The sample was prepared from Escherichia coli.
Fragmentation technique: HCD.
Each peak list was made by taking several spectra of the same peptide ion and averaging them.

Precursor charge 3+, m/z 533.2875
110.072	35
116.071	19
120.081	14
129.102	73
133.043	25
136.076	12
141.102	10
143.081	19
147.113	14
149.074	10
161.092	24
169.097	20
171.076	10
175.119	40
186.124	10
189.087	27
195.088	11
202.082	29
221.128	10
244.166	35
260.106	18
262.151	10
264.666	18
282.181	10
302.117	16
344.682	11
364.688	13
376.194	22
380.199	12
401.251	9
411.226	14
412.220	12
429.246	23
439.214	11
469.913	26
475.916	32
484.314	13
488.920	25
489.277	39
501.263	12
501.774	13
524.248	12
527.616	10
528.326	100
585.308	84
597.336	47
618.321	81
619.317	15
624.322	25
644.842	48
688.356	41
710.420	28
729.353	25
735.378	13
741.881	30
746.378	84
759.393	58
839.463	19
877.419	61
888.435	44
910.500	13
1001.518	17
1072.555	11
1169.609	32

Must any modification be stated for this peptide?
Yes, record carbamidomethylation on C10.

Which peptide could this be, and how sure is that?
1) KSNVPALEAC[Carbamidomethyl]PQKR | 0.99

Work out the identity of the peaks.
immonium C(cam) 133.043
y1 175.119
y4²⁺ 264.666
int. PAL 282.181
y5²⁺ 344.682
y6²⁺ 380.199
a4 401.251
int. PALE 411.226
b4-NH3 412.220
b4 429.246
y8²⁺ 501.263
parent-NH3³⁺ 527.616
y4 528.326
y10²⁺ 585.308
b6 597.336
y5 688.356
b7 710.420
y13²⁺ 735.378
y6 759.393
b8 839.463
y7 888.435
b9 910.500
y8 1001.518
y9 1072.555
y10 1169.609

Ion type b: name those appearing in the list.
b4, b6, b7, b8 and b9.

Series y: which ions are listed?
y1, y4, y5, y6, y7, y8, y9, y10 and y13.

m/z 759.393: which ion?
Peak at m/z 759.393, assigned y6: the last 6 residues (ACPQKR), charge 1+.

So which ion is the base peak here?
The peak at m/z 528.326 is y4: the last 4 residues (PQKR), charge 1+.